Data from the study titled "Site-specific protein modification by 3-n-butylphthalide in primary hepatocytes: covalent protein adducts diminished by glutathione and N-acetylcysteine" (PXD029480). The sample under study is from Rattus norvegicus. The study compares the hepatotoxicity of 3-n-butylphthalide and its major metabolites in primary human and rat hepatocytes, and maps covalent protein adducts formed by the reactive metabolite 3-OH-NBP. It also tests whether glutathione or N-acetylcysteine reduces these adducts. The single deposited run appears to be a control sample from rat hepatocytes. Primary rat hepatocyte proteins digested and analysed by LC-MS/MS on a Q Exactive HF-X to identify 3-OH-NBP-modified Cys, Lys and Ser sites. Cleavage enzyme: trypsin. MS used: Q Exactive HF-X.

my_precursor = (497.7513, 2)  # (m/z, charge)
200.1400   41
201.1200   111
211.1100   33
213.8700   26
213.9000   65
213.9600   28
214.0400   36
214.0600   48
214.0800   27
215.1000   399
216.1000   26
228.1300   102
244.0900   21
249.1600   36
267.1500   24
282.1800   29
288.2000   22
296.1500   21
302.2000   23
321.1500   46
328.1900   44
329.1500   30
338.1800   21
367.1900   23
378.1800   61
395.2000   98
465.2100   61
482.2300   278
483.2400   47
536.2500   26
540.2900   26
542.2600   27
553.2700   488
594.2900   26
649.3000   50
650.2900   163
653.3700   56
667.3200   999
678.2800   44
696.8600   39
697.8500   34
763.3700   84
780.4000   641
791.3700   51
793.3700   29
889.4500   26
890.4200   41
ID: DVINASGYR
Est. probability: 99%
Modifications: none
Formula: C42H67N13O15
Error: +0.1 ppm
Bond coverage: 6 of 8
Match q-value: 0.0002
Protein's organism: Rattus norvegicus
Cleavage: one end was not made by the enzyme
Peak assignments:
338.1800 → y2
395.2000 → y3
482.2300 → y4
553.2700 → y5
667.3200 → y6
780.4000 → y7
215.1000 → b2
328.1900 → b3
321.1500 → y2-NH3
378.1800 → y3-NH3
465.2100 → y4-NH3
536.2500 → y5-NH3
649.3000 → y6-H2O
650.2900 → y6-NH3
763.3700 → y7-NH3